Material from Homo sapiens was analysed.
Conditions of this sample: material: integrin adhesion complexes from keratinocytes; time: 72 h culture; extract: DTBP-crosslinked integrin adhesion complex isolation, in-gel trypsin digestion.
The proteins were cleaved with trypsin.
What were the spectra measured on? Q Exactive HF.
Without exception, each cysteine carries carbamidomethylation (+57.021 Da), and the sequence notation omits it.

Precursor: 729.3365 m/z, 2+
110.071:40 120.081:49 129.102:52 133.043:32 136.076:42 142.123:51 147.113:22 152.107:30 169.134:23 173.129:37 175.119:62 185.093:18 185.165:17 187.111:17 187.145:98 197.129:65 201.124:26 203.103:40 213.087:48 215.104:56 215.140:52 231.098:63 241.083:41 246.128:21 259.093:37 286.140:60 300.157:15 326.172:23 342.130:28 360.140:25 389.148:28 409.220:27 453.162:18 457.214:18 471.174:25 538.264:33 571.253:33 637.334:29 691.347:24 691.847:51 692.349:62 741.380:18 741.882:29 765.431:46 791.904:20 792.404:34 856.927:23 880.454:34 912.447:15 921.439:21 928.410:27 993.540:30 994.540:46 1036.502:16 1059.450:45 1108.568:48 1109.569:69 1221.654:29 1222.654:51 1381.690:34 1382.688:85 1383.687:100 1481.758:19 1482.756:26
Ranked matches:
  VDALMDEINFM[Dioxidation]K	0.40
Peak labels: b3 286.14 | b2 215.10 | y1-H2O 129.10 | imm. F 120.08 | y8 1059.45 | y4 571.25 | y7 928.41 | y1 147.11 | y3 457.21 | a2 187.11